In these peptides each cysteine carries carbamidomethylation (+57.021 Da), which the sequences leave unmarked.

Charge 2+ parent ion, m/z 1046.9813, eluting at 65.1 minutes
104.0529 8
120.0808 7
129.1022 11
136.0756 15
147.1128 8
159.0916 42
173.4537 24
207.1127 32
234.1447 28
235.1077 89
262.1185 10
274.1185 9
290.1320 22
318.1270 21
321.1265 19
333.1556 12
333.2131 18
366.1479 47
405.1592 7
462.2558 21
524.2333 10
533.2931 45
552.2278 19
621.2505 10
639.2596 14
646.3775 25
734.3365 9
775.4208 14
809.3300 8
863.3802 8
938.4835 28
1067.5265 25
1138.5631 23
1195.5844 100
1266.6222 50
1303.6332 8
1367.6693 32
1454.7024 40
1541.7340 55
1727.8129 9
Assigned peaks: 147.1128 -> y1, 234.1447 -> y2, 333.2131 -> y3, 462.2558 -> y4, 533.2931 -> y5, 646.3775 -> y6, 775.4208 -> y7, 938.4835 -> y8, 1067.5265 -> y9, 1138.5631 -> y10, 1195.5844 -> y11, 1266.6222 -> y12, 1367.6693 -> y13, 1454.7024 -> y14, 1541.7340 -> y15, 1727.8129 -> y16, 235.1077 -> b2, 366.1479 -> b3, 552.2278 -> b4, 639.2596 -> b5, 129.1022 -> y1-H2O, 621.2505 -> b5-H2O, 809.3300 -> b7-H2O, 207.1127 -> a2, 524.2333 -> a4, 274.1185 -> internal-WS, 290.1320 -> internal-MW-CO, 318.1270 -> internal-MW, 405.1592 -> internal-MWS, 104.0529 -> imm. M, 136.0756 -> imm. Y, 159.0916 -> imm. W
Interpretation: AYMWSSTAGAEYEIAEVSK
Confidence in the match: confident
Modifications: none
Molecular formula: C93H137N21O32S
Monoisotopic mass: 2091.9459 Da
Error: +1.0 ppm
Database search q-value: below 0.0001
Order not shown by the fragments: A1-Y2

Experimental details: Species in the dataset: Sulfurospirillum multivorans and Sulfurospirillum cavolei NBRC 109482. Recorded for this sample: material: cells; extract: crude extract, short SDS gel cleanup. Proteolysis was carried out with trypsin. MS/MS on Orbitrap Fusion, fragmentation by HCD.